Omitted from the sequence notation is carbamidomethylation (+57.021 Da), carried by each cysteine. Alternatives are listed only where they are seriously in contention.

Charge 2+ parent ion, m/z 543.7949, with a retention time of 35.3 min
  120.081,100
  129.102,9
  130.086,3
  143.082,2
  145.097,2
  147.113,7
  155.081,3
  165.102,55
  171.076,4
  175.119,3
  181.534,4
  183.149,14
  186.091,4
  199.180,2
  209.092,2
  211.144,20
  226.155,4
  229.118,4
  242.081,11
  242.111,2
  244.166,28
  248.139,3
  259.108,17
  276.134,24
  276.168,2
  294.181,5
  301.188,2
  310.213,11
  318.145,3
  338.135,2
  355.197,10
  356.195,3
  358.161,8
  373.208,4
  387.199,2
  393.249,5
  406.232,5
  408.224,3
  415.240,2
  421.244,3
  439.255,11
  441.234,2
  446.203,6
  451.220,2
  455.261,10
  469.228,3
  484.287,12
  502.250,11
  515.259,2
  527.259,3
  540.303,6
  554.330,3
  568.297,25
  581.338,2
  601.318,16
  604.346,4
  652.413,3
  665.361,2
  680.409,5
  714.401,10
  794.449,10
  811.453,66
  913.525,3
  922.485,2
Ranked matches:
1) FQPLVEEPK (confidence 0.99)
Chemical formula: C51H79N11O15; Cleavages seen: 7 of 8; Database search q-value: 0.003; Taxon: Mus musculus; Neutral mass: 1085.575 Da; Cleavage: one end was not made by the enzyme; Order taken from the database: F1-Q2
Ion assignments:
m/z 147.113: y1 +K
m/z 244.166: y2 +P
m/z 373.208: y3 +E
m/z 502.250: y4 +E
m/z 601.318: y5 +V
m/z 714.401: y6 +L
m/z 811.453: y7 +P
m/z 406.232: y7(2+)
m/z 276.134: b2 +FQ
m/z 129.102: y1-18
m/z 130.086: y1-17
m/z 226.155: y2-18
m/z 355.197: y3-18
m/z 922.485: y8-17
m/z 259.108: b2-17
m/z 248.139: a2
m/z 183.149: int PL-28
m/z 211.144: int PL
m/z 229.118: int VE
m/z 310.213: int PLV
m/z 358.161: int VEE
m/z 439.255: int PLVE
m/z 568.297: int PLVEE
m/z 120.081: F immonium

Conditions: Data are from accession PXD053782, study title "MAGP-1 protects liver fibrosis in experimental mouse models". The biological material was derived from Mus musculus. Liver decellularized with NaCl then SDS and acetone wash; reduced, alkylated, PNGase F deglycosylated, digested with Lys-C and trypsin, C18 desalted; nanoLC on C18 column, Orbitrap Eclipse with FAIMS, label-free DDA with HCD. The protease here was trypsin. Fragmentation = HCD.